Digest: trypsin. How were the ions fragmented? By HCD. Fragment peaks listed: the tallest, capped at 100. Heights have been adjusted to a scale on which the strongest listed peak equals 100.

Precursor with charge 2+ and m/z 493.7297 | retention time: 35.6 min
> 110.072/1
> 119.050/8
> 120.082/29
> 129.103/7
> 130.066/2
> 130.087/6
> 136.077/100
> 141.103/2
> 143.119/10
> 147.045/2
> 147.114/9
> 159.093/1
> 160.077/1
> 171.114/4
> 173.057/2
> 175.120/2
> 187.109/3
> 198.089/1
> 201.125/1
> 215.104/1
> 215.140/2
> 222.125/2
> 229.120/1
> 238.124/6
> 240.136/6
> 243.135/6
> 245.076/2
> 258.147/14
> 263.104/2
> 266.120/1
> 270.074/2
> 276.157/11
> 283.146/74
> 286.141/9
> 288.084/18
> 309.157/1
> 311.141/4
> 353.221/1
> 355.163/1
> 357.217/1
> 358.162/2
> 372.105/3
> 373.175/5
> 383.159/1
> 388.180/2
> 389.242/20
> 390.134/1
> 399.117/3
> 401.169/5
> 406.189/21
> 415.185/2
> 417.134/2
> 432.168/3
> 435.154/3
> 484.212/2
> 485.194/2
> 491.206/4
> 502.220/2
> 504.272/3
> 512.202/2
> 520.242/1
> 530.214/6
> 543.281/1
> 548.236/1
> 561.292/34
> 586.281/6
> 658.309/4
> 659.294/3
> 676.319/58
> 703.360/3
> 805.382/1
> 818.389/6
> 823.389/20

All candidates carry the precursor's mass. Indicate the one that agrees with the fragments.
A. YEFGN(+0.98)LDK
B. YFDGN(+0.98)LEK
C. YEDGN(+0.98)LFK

The answer is YFDGN(+0.98)LEK, option B.

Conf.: 0.99
What each peak is:
| m/z | ion |
|---|---|
| 147.114 | y1 |
| 276.157 | y2 |
| 389.242 | y3 |
| 504.272 | y4 |
| 561.292 | y5 |
| 676.319 | y6 |
| 823.389 | y7 |
| 311.141 | b2 |
| 129.103 | y1-H2O |
| 130.087 | y1-NH3 |
| 258.147 | y2-H2O |
| 543.281 | y5-H2O |
| 658.309 | y6-H2O |
| 659.294 | y6-NH3 |
| 805.382 | y7-H2O |
| 283.146 | a2 |
| 173.057 | int(DG) |
| 201.125 | int(N(+0.98)L-CO) |
| 215.140 | int(LE-CO) |
| 229.120 | int(N(+0.98)L) |
| 243.135 | int(LE) |
| 263.104 | int(FD) |
| 286.141 | int(GN(+0.98)L) |
| 288.084 | int(DGN(+0.98)) |
| 358.162 | int(N(+0.98)LE) |
| 401.169 | int(DGN(+0.98)L) |
| 415.185 | int(GN(+0.98)LE) |
| 435.154 | int(FDGN(+0.98)) |
| 120.082 | F immonium |
| 136.077 | Y immonium |